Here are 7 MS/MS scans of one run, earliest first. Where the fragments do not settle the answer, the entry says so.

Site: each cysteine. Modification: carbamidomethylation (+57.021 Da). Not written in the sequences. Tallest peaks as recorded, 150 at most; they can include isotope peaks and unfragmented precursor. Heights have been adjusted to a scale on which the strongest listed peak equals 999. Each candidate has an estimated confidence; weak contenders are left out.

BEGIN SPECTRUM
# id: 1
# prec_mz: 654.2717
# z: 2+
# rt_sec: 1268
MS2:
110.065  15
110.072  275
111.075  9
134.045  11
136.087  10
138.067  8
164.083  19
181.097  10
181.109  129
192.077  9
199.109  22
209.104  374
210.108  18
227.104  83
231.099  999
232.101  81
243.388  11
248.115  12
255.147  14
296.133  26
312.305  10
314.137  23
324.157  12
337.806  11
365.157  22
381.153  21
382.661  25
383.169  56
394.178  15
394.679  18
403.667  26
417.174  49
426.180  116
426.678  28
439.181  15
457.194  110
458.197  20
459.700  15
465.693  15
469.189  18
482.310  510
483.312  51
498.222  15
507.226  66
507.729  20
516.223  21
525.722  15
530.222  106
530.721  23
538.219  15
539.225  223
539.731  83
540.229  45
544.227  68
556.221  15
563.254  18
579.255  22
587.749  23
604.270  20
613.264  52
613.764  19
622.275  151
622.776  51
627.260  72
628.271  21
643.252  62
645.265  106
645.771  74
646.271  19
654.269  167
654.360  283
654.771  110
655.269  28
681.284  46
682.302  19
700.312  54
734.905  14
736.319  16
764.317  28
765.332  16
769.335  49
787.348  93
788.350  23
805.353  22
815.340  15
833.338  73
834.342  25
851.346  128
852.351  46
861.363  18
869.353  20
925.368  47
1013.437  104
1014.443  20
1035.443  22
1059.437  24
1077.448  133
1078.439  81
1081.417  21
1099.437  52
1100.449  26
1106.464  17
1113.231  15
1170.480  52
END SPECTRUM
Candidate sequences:
- HASSPM(ox)HSPEPD (prob. 99%)
Elemental formula: C53H78N16O21S; Error: +3.1 ppm; Intensity explained: 71%; Bond coverage: 9 of 11; Source protein: Tyrosine 3-monooxygenase (TH, P07101); Location: 347-358; Species: Homo sapiens
Ions assigned: y2 (231.099); b2 (209.104); imm H (110.072); b10²⁺ (539.225); precursor²⁺ (654.269); precursor-CH4SO²⁺ (622.275); b10 (1077.448); a2 (181.109); b8 (851.346); b8²⁺ (426.180); y4 (457.194); precursor²⁺ isotope (654.771); b10-H2O²⁺ (530.222); precursor-H2O²⁺ (645.265); b8-CH4SO (787.348); int(PE) (227.104); b10²⁺ isotope (539.731); y2 isotope (232.101); precursor-H2O²⁺ isotope (645.771); b8-H2O (833.338); b6 (627.260); y5 (544.227); b4 (383.169); y10 (1099.437); y11 (1170.480); precursor-CH4SO²⁺ isotope (622.776); b8-H2O²⁺ (417.174); y8 (925.368); b8 isotope (852.351); y6 (681.284); b10²⁺ 2nd isotope (540.229); b8²⁺ isotope (426.678); precursor²⁺ 2nd isotope (655.269); b7 (764.317); y10 isotope (1100.449); b3 (296.133); b7²⁺ (382.661); b8-H2O isotope (834.342); b10-H2O (1059.437); b10-H2O²⁺ isotope (530.721); b6²⁺ (314.137); b11²⁺ (587.749); b8-CH4SO isotope (788.350); y10-CH4SO (1035.443); b4-H2O (365.157); int(PE-CO) (199.109); y10-H2O (1081.417); y4 isotope (458.197); precursor-H2O²⁺ 2nd isotope (646.271); b2 isotope (210.108); int(SPM(ox)H) (469.189); a7 (736.319); y4-H2O (439.181); b9-H2O²⁺ (465.693); int(PEP) (324.157); y1 (134.045); imm H isotope (111.075)

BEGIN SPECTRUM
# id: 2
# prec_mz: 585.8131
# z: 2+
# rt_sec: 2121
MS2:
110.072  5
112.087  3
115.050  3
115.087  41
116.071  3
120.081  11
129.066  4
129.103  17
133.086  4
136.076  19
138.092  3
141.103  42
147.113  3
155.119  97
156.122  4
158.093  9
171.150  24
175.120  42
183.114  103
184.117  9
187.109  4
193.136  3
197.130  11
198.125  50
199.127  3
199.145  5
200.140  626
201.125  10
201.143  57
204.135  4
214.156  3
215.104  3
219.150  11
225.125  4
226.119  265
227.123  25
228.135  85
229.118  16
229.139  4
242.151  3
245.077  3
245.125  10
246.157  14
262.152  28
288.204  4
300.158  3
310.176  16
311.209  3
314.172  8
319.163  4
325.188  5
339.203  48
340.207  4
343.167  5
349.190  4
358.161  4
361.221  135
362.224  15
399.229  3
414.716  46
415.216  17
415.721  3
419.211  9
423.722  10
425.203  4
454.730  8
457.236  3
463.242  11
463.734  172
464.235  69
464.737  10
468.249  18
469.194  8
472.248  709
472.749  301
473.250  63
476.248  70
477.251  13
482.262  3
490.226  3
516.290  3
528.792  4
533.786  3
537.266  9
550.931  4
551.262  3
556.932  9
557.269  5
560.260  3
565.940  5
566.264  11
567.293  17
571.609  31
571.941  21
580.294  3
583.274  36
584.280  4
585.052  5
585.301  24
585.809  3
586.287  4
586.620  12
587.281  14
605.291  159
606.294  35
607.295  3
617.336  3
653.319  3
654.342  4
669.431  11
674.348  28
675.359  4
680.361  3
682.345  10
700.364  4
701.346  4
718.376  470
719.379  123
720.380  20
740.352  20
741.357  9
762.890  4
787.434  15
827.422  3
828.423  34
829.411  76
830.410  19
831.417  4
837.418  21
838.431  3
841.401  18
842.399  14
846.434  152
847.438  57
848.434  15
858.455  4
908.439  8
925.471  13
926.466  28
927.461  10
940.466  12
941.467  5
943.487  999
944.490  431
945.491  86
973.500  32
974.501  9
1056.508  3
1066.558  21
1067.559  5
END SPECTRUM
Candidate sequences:
- NIPQLEDVSR (prob. 99%)
Elemental formula: C49H83N15O18; Error: +6.5 ppm; Intensity explained: 85%; Bond coverage: 9 of 9; Source protein: Tyrosine 3-monooxygenase (TH, P07101); Location: 299-308; Species: Homo sapiens
Ions assigned: y8 (943.487); y8²⁺ (472.248); a2 (200.140); y6 (718.376); y8 isotope (944.490); y8²⁺ isotope (472.749); int(PQ) (226.119); y8-NH3²⁺ (463.734); y5 (605.291); y7 (846.434); y3 (361.221); y6 isotope (719.379); y8 2nd isotope (945.491); b2 (228.135); y7-NH3 (829.411); y4 (476.248); y8-NH3²⁺ isotope (464.235); y8²⁺ 2nd isotope (473.250); a2 isotope (201.143); y7 isotope (847.438); int(PQ-CO) (198.125); int(IPQ) (339.203); y7-H2O²⁺ (414.716); y1 (175.120); int(PQLED) (583.274); y5 isotope (606.294); y7-H2O (828.423); y2 (262.152); y8-NH3 (926.466); int(PQ) isotope (227.123); y6 2nd isotope (720.380); y7-NH3 isotope (830.410); int(PQLE) (468.249); y7-H2O²⁺ isotope (415.216); y3 isotope (362.224); y4 isotope (477.251); y8-H2O (925.471); y8-H2O²⁺ (463.242); int(PQLEDV) (682.345); y7²⁺ (423.722); y8-NH3²⁺ 2nd isotope (464.737); y2-NH3 (245.125); y1-NH3 (158.093); b3 (325.188); y7-NH3 2nd isotope (831.417); int(VS) (187.109); int(IPQ) isotope (340.207); y6-NH3 (701.346); y6-H2O (700.364); y9²⁺ (528.792); int(LED) (358.161); int(PQLED) isotope (584.280); b2 isotope (229.139); int(QL) (242.151); imm R-NH3 (112.087); y7-H2O²⁺ 2nd isotope (415.721); int(PQ-CO) isotope (199.127); y5 2nd isotope (607.295); int(DV) (215.104); int(ED) (245.077); int(QL-CO) (214.156); precursor²⁺ (585.809)

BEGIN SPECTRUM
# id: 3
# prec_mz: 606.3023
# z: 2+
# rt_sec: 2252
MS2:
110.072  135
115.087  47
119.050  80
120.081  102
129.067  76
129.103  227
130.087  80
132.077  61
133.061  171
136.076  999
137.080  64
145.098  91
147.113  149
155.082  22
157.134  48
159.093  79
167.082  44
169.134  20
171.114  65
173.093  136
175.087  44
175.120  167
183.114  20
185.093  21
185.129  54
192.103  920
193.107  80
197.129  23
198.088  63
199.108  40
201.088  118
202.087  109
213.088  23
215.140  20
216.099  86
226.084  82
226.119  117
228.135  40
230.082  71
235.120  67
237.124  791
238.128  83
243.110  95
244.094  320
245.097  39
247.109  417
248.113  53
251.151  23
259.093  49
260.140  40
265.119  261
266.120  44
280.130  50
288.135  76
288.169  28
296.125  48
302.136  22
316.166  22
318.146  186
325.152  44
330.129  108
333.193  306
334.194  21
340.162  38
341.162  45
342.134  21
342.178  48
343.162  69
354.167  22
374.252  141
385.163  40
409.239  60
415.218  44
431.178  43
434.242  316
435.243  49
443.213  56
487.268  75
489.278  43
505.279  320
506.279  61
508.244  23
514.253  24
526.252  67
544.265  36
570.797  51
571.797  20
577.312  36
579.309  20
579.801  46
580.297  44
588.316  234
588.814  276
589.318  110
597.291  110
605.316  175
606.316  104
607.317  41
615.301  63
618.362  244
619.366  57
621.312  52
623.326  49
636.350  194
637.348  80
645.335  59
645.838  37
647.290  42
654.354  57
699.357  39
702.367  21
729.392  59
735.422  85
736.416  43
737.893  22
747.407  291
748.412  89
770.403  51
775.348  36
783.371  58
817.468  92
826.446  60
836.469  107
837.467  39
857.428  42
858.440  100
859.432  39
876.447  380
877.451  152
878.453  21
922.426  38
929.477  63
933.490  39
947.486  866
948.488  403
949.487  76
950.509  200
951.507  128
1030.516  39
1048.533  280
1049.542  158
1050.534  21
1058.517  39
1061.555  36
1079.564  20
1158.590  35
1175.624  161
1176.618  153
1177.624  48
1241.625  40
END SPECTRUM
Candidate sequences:
- YTAEEIATWK (prob. 99%)
Elemental formula: C56H82N12O18; Error: +2.5 ppm; Intensity explained: 54%; Bond coverage: 9 of 9; Source protein: Tyrosine 3-monooxygenase (TH, P07101); Location: 255-264; Species: Homo sapiens
Ions assigned: imm Y (136.076); y8 (947.486); a2 (237.124); b2-H2O (247.109); y8 isotope (948.488); y7 (876.447); y4 (505.279); y3 (434.242); y2 (333.193); y6 (747.407); y9 (1048.533); b2 (265.119); y5 (618.362); y1-H2O (129.103); b3-H2O (318.146); y9 isotope (1049.542); y7 isotope (877.451); y1 (147.113); int(TA) (173.093); int(AE) (201.088); precursor-H2O²⁺ (597.291); int(AEE) (330.129); y7-H2O (858.440); int(TA-CO) (145.098); y6 isotope (748.412); a2 isotope (238.128); y1-NH3 (130.087); imm W (159.093); y8 2nd isotope (949.487); int(TW) (288.135); y4-H2O (487.268); imm Y isotope (137.080); y8-H2O (929.477); y4 isotope (506.279); y6-H2O (729.392); y5 isotope (619.366); int(AEEI) (443.213); int(IA) (185.129); b2-H2O isotope (248.113); int(EE) (259.093); y3 isotope (435.243); int(IA-CO) (157.134); b2 isotope (266.120); int(EIAT) (415.218); int(TAEE) (431.178); int(TW-CO) (260.140); y9-H2O (1030.516); y2-NH3 (316.166); int(TA-H2O) (155.082); int(TAE) (302.136); y7 2nd isotope (878.453); y2 isotope (334.194)

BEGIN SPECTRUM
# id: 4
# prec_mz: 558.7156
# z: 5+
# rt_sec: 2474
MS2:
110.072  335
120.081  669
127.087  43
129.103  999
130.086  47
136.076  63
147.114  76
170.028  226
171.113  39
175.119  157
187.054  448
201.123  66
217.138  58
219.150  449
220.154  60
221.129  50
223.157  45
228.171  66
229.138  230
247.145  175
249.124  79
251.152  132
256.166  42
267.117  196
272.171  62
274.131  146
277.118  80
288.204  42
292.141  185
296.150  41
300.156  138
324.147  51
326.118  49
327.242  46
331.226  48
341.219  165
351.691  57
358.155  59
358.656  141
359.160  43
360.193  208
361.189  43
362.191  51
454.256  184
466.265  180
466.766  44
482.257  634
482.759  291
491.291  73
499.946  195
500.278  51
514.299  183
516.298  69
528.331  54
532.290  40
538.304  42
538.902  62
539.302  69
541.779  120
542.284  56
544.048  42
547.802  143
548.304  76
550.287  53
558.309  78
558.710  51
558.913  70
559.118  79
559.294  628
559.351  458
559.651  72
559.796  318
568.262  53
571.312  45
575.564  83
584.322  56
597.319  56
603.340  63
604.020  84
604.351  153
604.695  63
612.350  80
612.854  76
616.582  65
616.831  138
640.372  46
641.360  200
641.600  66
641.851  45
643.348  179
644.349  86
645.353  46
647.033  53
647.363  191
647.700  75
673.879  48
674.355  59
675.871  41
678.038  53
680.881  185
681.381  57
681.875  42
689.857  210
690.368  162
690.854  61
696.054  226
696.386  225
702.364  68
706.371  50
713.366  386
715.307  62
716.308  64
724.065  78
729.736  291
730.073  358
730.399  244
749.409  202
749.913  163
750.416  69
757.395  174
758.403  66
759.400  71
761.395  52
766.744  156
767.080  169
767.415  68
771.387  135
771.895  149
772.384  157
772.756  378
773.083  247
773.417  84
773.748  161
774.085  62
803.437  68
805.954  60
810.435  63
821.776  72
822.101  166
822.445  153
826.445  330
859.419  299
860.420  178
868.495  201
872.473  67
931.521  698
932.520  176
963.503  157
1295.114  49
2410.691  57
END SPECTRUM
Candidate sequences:
- VKVFETFEAKIHHLETRPAQRPR (prob. 99%)
Elemental formula: C126H201N39O33; Error: +6.0 ppm; Intensity explained: 27%; Bond coverage: 15 of 22; Source protein: Tyrosine 3-monooxygenase (TH, P07101); Location: 131-153; Species: Homo sapiens
Ions assigned: imm F (120.081); y19³⁺ (772.756); y18³⁺ isotope (730.073); imm H (110.072); y18³⁺ (729.736); y19³⁺ isotope (773.083); y17³⁺ (696.054); y17³⁺ isotope (696.386); y12²⁺ (749.409); y12³⁺ (499.946); y11²⁺ (680.881); y11³⁺ (454.256); y12²⁺ isotope (749.913); y19³⁺ 3rd isotope (773.748); y1 (175.119); b8-NH3 (963.503); y15³⁺ isotope (604.351); y19³⁺ 2nd isotope (773.417); y15³⁺ (604.020); y10²⁺ (612.350); precursor⁵⁺ 2nd isotope (559.118); y10²⁺ isotope (612.854); y8²⁺ (491.291); y20³⁺ (821.776); precursor⁵⁺ isotope (558.913); y12²⁺ 2nd isotope (750.416); y4-NH3 (539.302); b22³⁺ (872.473); b2 (228.171); b5 (603.340); y2 (272.171); y22⁵⁺ (538.902); y13²⁺ (805.954); y11²⁺ isotope (681.381); y16³⁺ (647.033); y12³⁺ isotope (500.278); precursor⁵⁺ (558.710); b3 (327.242)

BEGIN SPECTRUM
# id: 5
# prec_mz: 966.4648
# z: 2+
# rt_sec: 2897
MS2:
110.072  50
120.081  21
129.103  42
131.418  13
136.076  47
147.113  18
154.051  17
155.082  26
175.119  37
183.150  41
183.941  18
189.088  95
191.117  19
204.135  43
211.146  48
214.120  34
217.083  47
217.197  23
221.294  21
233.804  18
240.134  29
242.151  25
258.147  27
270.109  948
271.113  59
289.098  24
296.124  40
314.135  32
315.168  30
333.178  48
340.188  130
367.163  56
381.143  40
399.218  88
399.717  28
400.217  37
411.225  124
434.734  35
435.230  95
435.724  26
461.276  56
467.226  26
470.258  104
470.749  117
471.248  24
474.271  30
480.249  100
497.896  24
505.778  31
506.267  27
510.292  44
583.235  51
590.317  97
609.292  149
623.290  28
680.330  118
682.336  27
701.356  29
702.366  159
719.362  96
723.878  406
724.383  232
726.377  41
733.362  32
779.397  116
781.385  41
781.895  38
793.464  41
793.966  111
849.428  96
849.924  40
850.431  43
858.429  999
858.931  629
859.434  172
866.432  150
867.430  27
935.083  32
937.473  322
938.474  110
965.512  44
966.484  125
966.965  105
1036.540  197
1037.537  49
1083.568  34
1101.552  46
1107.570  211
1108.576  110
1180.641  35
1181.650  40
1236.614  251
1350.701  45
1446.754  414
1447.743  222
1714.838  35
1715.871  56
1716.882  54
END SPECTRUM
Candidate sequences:
- SEPGDPLEAVAFEEKEGK (prob. 90%)
Elemental formula: C84H130N20O32; Error: -0.5 ppm; Intensity explained: 74%; Bond coverage: 16 of 17; Source protein: Tyrosine 3-monooxygenase (TH, P07101); Location: 93-110; Species: Homo sapiens
Ions assigned: y16²⁺ (858.429); int(PGD) (270.109); y16²⁺ isotope (858.931); y13 (1446.754); y13²⁺ (723.878); y8 (937.473); y11 (1236.614); y13²⁺ isotope (724.383); y10 (1107.570); y9 (1036.540); y16²⁺ 2nd isotope (859.434); y7 (866.432); int(PGDPLE) (609.292); int(PLE) (340.188); int(PLEA) (411.225); y8 isotope (938.474); y10 isotope (1108.576); int(PGDPL) (480.249); y5 (590.317); y16-H2O²⁺ (849.428); y6 (719.362); a2 (189.088); int(PGD) isotope (271.113); int(PGDP) (367.163); y4 (461.276); y16 (1715.871); y16 isotope (1716.882); b6 (583.235); y9 isotope (1037.537); int(PL) (211.146); y3 (333.178); b2 (217.083); int(PLEAV) (510.292); y2 (204.135); y16-H2O²⁺ 2nd isotope (850.431); y1-H2O (129.103); y14²⁺ (781.385); int(PL-CO) (183.150); b3-H2O (296.124); y16-H2O²⁺ isotope (849.924); b3 (314.135); y3-H2O (315.168); int(EK-H2O) (240.134); y6-H2O (701.356); y7 isotope (867.430); int(EK) (258.147); int(PG) (155.082); int(AVA) (242.151); imm F (120.081); y1 (147.113)

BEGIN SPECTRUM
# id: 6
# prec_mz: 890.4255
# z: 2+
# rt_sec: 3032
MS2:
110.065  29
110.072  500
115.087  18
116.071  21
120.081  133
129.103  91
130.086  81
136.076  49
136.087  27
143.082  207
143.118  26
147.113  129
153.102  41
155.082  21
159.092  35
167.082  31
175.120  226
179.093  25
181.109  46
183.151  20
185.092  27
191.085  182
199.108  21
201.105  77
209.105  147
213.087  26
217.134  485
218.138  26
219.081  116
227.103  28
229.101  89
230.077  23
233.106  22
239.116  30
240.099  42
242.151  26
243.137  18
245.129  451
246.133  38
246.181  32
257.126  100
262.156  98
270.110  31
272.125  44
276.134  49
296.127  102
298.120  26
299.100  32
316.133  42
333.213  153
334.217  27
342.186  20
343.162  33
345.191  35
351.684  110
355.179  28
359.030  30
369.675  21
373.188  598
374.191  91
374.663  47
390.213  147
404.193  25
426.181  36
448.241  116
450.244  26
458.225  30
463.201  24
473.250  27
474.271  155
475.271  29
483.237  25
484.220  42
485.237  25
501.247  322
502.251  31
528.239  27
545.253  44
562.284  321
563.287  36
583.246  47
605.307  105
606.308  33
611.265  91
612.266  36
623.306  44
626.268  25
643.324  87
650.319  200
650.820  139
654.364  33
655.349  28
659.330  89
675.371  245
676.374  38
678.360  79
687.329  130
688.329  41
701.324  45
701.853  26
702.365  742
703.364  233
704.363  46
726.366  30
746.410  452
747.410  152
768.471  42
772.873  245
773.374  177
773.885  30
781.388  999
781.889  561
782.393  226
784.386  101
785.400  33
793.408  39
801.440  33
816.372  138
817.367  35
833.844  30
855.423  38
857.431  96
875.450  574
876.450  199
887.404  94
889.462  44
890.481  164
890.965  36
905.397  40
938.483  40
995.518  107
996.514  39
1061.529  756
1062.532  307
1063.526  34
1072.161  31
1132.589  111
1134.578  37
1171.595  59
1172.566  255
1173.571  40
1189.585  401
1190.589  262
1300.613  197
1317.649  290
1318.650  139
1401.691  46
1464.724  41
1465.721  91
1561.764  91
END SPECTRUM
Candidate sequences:
- SMPFQQWEALNDSVK (prob. 99%)
Elemental formula: C79H118N20O25S; Error: +3.7 ppm; Intensity explained: 66%; Bond coverage: 13 of 14; Source protein: DnaJ homolog subfamily C member 12 (DNAJC12, Q9UKB3); Location: 84-98; Species: Homo sapiens
Ions assigned: y13²⁺ (781.388); y9 (1061.529); int(PFQ) (373.188); y8 (875.450); y13²⁺ isotope (781.889); int(PF-CO) (217.134); y7 (746.410); int(PF) (245.129); y10 (1189.585); int(PFQQ) (501.247); y5 (562.284); y9 isotope (1062.532); y11 (1317.649); y10 isotope (1190.589); y10-NH3 (1172.566); y13-NH3²⁺ (772.873); y6 (675.371); y13²⁺ 2nd isotope (782.393); y11-H2O²⁺ (650.319); y8 isotope (876.450); y11-NH3 (1300.613); a2 (191.085); y13-NH3²⁺ isotope (773.374); y3 (333.213); y7 isotope (747.410); y11-H2O²⁺ isotope (650.820); y11 isotope (1318.650); int(PFQQWE) (816.372); imm F (120.081); int(PFQQW) (687.329); y1 (147.113); y4 (448.241); b2 (219.081); int(QQ) (257.126); y8-H2O (857.431); y13 (1561.764); y1-H2O (129.103); int(PFQ) isotope (374.191); int(MP) (229.101); y11²⁺ (659.330); y1-NH3 (130.086); int(MP-CO) (201.105); int(FQ) (276.134); y5-NH3 (545.253); b3 (316.133); int(PFQQW) isotope (688.329); y12 (1464.724); y10-NH3 isotope (1173.571); b7 (905.397); int(PF) isotope (246.133); y6 isotope (676.374); y5 isotope (563.287); imm W (159.092); y9 2nd isotope (1063.526); int(LND) (343.162); y2 (246.181); int(PFQQ) isotope (502.251); y3 isotope (334.217); b3-H2O (298.120); int(PF-CO) isotope (218.138); int(FQQ) (404.193); b4 (463.201); int(ND) (230.077)

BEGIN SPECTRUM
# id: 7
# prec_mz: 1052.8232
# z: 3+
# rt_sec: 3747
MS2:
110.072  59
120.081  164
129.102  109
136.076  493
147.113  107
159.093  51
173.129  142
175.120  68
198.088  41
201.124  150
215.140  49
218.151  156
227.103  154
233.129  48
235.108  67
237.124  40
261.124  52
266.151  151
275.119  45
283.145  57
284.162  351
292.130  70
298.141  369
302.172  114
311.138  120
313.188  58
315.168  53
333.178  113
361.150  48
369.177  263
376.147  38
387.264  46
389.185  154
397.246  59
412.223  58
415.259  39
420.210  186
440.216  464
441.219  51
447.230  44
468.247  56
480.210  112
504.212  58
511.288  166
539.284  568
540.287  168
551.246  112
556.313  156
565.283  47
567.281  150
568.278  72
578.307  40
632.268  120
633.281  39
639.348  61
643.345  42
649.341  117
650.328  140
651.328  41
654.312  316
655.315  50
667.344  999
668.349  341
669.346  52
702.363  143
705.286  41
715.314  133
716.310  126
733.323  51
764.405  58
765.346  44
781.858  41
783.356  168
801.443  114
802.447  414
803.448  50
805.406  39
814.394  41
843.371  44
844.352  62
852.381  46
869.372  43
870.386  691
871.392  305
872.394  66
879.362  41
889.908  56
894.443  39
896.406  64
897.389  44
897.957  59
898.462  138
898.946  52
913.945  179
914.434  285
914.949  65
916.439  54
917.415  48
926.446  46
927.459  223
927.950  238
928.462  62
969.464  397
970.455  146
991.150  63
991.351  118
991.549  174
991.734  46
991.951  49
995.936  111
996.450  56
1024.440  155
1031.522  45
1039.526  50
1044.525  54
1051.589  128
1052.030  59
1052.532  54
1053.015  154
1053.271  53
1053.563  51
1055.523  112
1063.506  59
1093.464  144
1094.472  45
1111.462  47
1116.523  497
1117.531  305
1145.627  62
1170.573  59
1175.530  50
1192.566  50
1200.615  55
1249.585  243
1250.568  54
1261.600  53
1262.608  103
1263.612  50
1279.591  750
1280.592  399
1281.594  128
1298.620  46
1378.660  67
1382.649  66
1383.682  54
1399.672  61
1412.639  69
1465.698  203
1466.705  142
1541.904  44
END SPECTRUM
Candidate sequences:
- PEAAAVQPYQDQTYQ(deam)SVYFVSESFSDAK (prob. 45%)
- PEAAAVQPYQDQ(deam)TYQSVYFVSESFSDAK (prob. 35%)
- PEAAAVQPYQDQTYQSVYFVSESFSDAK as its M+1 isotope (prob. 15%)
Source protein: Tyrosine 3-monooxygenase (TH, P07101); Location: 445-472; Species: Homo sapiens
Ions assigned (top candidate): b7 (667.344); y11 (1279.591); y8 (870.386); b6 (539.284); y10 (1116.523); imm Y (136.076); b5 (440.216); y11 isotope (1280.592); y9 (969.464); b3 (298.141); b7 isotope (668.349); y6 (654.312); y8 isotope (871.392); y10 isotope (1117.531); b4 (369.177); b9 (927.459); y13 (1465.698); y4 (420.210); b6 isotope (540.287); y7 (783.356); a6 (511.288); imm F (120.081); y2 (218.151); b2 (227.103); int(QPY) (389.185); y2-NH3 (201.124); y5 (567.281); y13 isotope (1466.705); y11 2nd isotope (1281.594); int(YF) (311.138); int(PYQDQ) (632.268); b7-H2O (649.341); y3 (333.178); b10 (1055.523); y1-H2O (129.102); y1 (147.113); int(YQ) (292.130); int(SF) (235.108); y12 (1378.660); y8 2nd isotope (872.394); b9 isotope (928.462); a7 (639.348); int(AAAV) (313.188); b8 (764.405); int(PYQD) (504.212); a5 (412.223); int(YF-CO) (283.145); y3-H2O (315.168); b7 2nd isotope (669.346); int(PY) (261.124); b5 isotope (441.219); int(PYQDQT) (733.323); y6 isotope (655.315); int(PY-CO) (233.129); y8-H2O (852.381); b12 (1298.620); y7-H2O (765.346)

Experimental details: Organism(s): Homo sapiens. Fragmentation was carried out by HCD.